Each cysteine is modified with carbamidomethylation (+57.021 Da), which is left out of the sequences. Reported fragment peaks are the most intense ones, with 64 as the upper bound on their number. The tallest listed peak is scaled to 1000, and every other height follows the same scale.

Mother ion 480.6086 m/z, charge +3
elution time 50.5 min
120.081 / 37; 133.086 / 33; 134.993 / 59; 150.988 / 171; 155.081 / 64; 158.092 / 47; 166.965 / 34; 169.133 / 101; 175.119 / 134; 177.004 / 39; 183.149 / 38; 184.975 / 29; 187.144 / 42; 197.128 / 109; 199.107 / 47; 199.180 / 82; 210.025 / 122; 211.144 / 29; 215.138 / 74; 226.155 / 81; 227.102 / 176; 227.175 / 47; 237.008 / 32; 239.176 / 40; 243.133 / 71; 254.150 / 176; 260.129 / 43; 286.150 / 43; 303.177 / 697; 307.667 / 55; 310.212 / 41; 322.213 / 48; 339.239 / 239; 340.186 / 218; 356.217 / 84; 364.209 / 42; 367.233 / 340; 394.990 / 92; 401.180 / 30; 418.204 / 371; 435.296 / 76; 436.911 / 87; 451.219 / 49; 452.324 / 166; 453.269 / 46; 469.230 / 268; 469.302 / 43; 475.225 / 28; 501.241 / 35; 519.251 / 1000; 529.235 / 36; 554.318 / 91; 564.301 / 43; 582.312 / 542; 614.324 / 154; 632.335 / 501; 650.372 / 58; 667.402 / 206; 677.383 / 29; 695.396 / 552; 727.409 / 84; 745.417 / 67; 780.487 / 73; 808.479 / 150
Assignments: 175.119 is y1 +R, 303.177 is y3 +GA, 418.204 is y4 +D, 519.251 is y5 +T, 260.129 is y5++, 632.335 is y6 +L, 745.417 is y7 +L, 211.144 is b2 +LP, 340.186 is b3 +E, 453.269 is b4 +L, 582.312 is b5 +E, 695.396 is b6 +I, 808.479 is b7 +L, 158.092 is y1-NH3, 286.150 is y3-NH3, 401.180 is y4-NH3, 501.241 is y5-H2O, 614.324 is y6-H2O, 307.667 is y6-H2O++, 727.409 is y7-H2O, 364.209 is y7-H2O++, 564.301 is b5-H2O, 677.383 is b6-H2O, 183.149 is a2, 554.318 is a5, 667.402 is a6, 780.487 is a7, 187.144 is int. LT-CO, 197.128 is int. LT-H2O, 199.107 is int. PE-CO, 199.180 is int. IL-CO, 215.138 is int. LT, 227.102 is int. PE, 227.175 is int. IL, 243.133 is int. EL, 356.217 is int. LEI, 469.230 is int. PELE, 469.302 is int. LEIL
Match: LPELEILLTDGAR (confidence 99%)
Theoretical neutral mass: 1438.8031 Da | Precursor error: +0.6 ppm | Intensity explained: 74% | Backbone bonds with an ion: 10 of 12 | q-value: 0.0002 | Measured neutral mass: 1438.804 Da | Order not fixed by the main ion series: L1-P2, G11-A12

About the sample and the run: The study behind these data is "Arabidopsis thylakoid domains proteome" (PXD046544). The sample derives from Arabidopsis thaliana. The sample: strain: Col-0; genotype: wild type; material: thylakoid stroma lamellae fraction. Cleaved with trypsin. Run on Q Exactive, fragmented with HCD.